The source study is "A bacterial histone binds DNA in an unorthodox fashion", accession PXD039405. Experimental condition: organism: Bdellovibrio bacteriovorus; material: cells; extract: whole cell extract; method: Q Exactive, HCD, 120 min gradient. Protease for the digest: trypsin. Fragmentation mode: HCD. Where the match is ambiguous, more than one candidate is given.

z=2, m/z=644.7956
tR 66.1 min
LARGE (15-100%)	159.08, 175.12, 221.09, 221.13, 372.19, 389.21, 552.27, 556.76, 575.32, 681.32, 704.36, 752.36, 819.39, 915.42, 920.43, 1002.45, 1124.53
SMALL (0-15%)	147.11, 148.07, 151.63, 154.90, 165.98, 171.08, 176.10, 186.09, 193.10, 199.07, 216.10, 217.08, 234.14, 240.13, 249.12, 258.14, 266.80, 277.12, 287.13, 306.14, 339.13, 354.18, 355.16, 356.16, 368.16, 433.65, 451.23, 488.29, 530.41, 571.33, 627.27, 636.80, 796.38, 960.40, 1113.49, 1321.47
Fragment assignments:
y1 +R 175.12
y3 +FE 451.23
y4 +T 552.27
y5 +E 681.32
y6 +A 752.36
y7 +Y 915.42
y8 +S 1002.45
b2 +TG 159.08
b3 +Q 287.13
y9-H2O++ 556.76
b4-H2O 356.16
int GQ 186.09
int QS 216.10
int TF-CO 221.13
int TF 249.12
int FE 277.12
Putative IDs: {"TGQSYAETFER": "99%"}
Elemental formula: C55H81N15O21
Calculated mass: 1287.5731 Da
Precursor error: +2.7 ppm
Matched intensity: 47%
Bond coverage: 8 of 10
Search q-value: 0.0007
Protein: VWFA domain-containing protein (Bd3132, Q6MIM2)
Position in protein: 445-455
Precursor neutral mass: 1287.577 Da
Order not shown by the fragments: T1-G2, F9-E10